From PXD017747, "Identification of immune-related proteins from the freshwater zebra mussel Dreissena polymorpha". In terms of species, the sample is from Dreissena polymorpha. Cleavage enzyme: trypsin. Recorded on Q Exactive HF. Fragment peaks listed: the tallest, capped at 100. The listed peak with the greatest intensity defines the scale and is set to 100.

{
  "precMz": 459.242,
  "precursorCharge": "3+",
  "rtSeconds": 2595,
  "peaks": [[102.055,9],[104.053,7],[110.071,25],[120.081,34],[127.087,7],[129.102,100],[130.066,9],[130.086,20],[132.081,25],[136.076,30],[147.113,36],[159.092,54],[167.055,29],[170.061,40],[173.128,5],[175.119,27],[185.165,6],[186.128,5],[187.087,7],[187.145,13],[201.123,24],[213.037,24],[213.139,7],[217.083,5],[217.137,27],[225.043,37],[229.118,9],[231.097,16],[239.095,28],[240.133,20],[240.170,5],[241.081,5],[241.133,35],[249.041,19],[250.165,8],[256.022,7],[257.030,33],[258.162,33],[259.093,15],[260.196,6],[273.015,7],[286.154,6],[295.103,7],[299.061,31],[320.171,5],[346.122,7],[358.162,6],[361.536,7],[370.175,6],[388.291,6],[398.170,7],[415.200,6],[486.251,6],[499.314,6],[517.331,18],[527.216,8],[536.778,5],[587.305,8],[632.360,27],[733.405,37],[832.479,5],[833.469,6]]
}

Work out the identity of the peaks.
147.113	y1
260.196	y2
388.291	y3
517.331	y4
632.360	y5
733.405	y6
832.479	y7
286.154	b2
415.200	b3
129.102	y1-18
130.086	y1-17
250.165	y4-18^2
536.778	y9-18^2
258.162	a2
346.122	int TDE
358.162	int VEE
486.251	int DEKI
102.055	imm E
159.092	imm W

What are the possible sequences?
WVEEVTDEKIK - near certain, 99%

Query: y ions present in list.
y1, y2, y3, y4, y5, y6 and y7.